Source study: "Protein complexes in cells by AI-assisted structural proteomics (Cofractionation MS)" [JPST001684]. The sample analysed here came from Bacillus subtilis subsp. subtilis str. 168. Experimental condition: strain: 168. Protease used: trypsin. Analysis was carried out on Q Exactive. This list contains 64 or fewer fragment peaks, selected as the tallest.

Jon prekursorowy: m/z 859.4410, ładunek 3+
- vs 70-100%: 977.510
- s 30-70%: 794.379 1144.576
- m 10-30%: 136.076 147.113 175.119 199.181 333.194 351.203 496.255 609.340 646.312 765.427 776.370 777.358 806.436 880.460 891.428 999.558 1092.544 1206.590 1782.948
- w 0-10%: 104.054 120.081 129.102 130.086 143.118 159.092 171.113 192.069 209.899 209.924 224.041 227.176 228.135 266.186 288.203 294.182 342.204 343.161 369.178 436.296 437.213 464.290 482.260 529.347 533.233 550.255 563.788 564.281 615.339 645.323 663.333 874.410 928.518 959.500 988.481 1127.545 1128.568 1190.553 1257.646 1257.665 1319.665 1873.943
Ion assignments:
y8 977.510
b6 794.379
b10 1144.576
b7 891.428
b6-17 777.358
y3 496.255
PPVG internal 351.203
y10 1206.590
y2 333.194
y7 880.460
y1 147.113
y16 1782.948
LL-28 internal 199.181
b5-17 646.312
y6 765.427
Y immonium 136.076
y4 609.340
b6-18 776.370
y9 1092.544
b11 1257.665
b5-18 645.323
b5 663.333
b8 988.481
b10-18^2+ 563.788
W immonium 159.092
PPVGL internal 464.290
b10-17 1127.545
b10-17^2+ 564.281
PN[+0.9840]GVI internal 482.260
b4 550.255
y1-18 129.102
PPV internal 294.182
b4-17 533.233
LN internal 228.135
b7-18^2+ 437.213
LND internal 343.161
b7-17 874.410
F immonium 120.081
PN[+0.9840]GV internal 369.178
LL internal 227.176
GL internal 171.113
y11 1319.665
y1-17 130.086
M immonium 104.054
GL-28 internal 143.118
Shortlist:
* QHFHIMPPVGLLNDPN[+0.9840]GVIYWK [99%]
Formula: C122H178N30O30S; Theoretical neutral mass: 2575.3046 Da; Error: -1.3 ppm; Explained intensity: 83%; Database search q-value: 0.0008; Protein match: Sucrose-6-phosphate hydrolase (sacA, P07819); Residues: 30-51